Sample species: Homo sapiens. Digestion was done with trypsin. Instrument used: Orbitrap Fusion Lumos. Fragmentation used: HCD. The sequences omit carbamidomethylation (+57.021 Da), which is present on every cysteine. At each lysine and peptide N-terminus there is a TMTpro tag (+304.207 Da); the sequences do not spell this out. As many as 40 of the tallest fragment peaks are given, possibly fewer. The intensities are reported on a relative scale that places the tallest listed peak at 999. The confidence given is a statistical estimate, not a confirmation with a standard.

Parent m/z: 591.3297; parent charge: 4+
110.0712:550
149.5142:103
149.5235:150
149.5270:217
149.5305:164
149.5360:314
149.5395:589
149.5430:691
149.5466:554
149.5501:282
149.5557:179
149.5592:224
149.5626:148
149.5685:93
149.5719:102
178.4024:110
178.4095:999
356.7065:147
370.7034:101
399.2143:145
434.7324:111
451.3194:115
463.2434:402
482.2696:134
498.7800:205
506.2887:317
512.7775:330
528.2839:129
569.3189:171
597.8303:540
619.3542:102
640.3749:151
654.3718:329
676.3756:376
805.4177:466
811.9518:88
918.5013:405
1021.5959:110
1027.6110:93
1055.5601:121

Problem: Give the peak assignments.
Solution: 619.3542 is y5+ | 676.3756 is y6+ +G | 805.4177 is y7+ +E | 918.5013 is y8+ +L | 1055.5601 is y9+ +H | 528.2839 is y9++ | 811.9518 is y16++ | 506.2887 is b3+ +SGG | 370.7034 is b5++ +PH | 399.2143 is b6++ +G | 434.7324 is b7++ +A | 463.2434 is b8++ +G | 512.7775 is b9++ +V | 569.3189 is b10++ +L | 597.8303 is b11++ +G | 654.3718 is b12++ +L | 482.2696 is b13+++ +H | 110.0712 is H immonium

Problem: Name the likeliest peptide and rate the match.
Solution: SGGPHGAGVLGLHLEGPFISR
Probability correct: 0.99

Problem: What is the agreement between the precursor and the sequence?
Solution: Theoretical m/z = 591.3292, thus error = +0.8 ppm.